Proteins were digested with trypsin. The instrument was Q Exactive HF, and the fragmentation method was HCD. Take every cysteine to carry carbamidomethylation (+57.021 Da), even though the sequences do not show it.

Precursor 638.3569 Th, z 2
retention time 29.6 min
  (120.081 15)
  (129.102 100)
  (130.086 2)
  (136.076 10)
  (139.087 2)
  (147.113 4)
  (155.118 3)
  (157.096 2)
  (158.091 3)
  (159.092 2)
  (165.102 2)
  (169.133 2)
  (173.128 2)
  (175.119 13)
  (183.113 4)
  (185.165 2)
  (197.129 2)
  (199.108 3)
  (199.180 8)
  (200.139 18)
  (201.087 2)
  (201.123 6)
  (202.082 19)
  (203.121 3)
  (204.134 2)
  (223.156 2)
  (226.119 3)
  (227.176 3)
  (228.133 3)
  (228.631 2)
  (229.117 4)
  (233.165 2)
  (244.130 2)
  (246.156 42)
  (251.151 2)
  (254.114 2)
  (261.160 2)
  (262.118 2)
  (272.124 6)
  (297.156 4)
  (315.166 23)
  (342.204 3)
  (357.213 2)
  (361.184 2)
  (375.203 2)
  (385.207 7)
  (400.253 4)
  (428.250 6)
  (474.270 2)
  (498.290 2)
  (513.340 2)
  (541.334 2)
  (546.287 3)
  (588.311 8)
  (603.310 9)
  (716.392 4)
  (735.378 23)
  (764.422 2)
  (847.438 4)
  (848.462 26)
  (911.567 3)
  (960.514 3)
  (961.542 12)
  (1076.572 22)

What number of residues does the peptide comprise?
A total of 11 residues.

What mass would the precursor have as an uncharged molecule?
Evaluating 2 × (m/z − 1.00728) gives 1274.699 Da.

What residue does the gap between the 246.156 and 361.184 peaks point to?
They sit 115.028 apart, and that matches aspartate (D) (residue mass 115.027).

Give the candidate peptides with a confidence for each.
AKDILFNIDAR
Match confidence: 0.99

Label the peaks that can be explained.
{"y(1)": 175.119, "y(2)": 246.156, "y(3)": 361.184, "y(4)": 474.270, "y(5)": 588.311, "y(6)": 735.378, "y(7)": 848.462, "y(8)": 961.542, "y(9)": 1076.572, "b(2)": 200.139, "b(3)": 315.166, "b(4)": 428.250, "b(5)": 541.334, "y(1)-NH3": 158.091, "b(2)-NH3": 183.113, "b(3)-H2O": 297.156, "a(4)": 400.253, "a(5)": 513.340, "internal IL-CO": 199.180, "internal DI-CO": 201.123, "internal IL": 227.176, "internal NI": 228.133, "internal DI": 229.117, "internal LF-CO": 233.165, "internal KD": 244.130, "internal LF": 261.160, "internal FN": 262.118, "internal DIL": 342.204, "internal KDI": 357.213, "internal LFN": 375.203, "imm. F": 120.081}
Looks chimeric with: SNILMLGPTGSGK [z=2] - y(1) 147.113, b(2) 202.082, y(2) 204.134, y(6) 546.287, y(7) 603.310, y(8) 716.392, y(9) 847.438, y(10) 960.514